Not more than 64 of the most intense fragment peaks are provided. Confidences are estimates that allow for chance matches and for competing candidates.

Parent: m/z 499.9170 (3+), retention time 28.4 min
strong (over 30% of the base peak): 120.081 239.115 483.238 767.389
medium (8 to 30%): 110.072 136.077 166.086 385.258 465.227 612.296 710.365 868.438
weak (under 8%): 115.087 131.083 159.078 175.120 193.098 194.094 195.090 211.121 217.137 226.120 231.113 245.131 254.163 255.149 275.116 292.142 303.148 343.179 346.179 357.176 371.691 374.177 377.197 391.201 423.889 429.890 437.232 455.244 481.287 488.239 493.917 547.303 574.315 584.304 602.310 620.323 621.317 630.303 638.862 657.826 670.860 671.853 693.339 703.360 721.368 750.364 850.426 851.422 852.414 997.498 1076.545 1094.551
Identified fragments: 166.086 = y1 +F, 391.201 = y3 +PQ, 547.303 = y4 +R, 710.365 = y5 +Y, 767.389 = y6 +G, 868.438 = y7 +T, 239.115 = b2 +HT, 483.238 = b4 +PF, 630.303 = b5 +F, 374.177 = y3-17, 693.339 = y5-17, 750.364 = y6-17, 850.426 = y7-18, 997.498 = y8-18, 621.317 = y10-18(2+), 465.227 = b4-18, 612.296 = b5-18, 357.176 = b6-18(2+), 657.826 = b11-18(2+), 211.121 = a2, 455.244 = a4, 602.310 = a5, 493.917 = precursor-18(3+), 131.083 = internal TG-28, 159.078 = internal TG, 217.137 = internal PF-28, 226.120 = internal PQ, 245.131 = internal PF, 254.163 = internal RP, 346.179 = internal TPF, 377.197 = internal GYR, 110.072 = imm. H, 120.081 = imm. F, 136.077 = imm. Y
Peptide candidates:
* HTPFFTGYRPQF - 0.99
Modified residues: none | Precursor mass error: +6.1 ppm | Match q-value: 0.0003 | Source protein: Elongation factor Tu (tuf, A0A4P6HN18) | Position in protein: 323-334 | Observed mass: 1496.729 Da | Order taken from the database: H1-T2, P3-F4, P10-Q11

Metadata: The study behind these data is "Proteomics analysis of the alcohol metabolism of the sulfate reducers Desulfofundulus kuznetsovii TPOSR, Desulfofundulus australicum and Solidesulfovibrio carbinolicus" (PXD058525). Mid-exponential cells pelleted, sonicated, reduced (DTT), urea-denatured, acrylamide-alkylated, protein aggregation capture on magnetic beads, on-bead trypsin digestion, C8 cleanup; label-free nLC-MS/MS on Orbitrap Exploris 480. The sample: material: cells; genotype: wild type; treatment: electron donor: ethanol; dose: 20 mM; medium: sulfate basal medium with cobalt and vitamin B12; time: mid-exponential phase. The protease here was trypsin. Instrument: Orbitrap Exploris 480; fragmentation: HCD.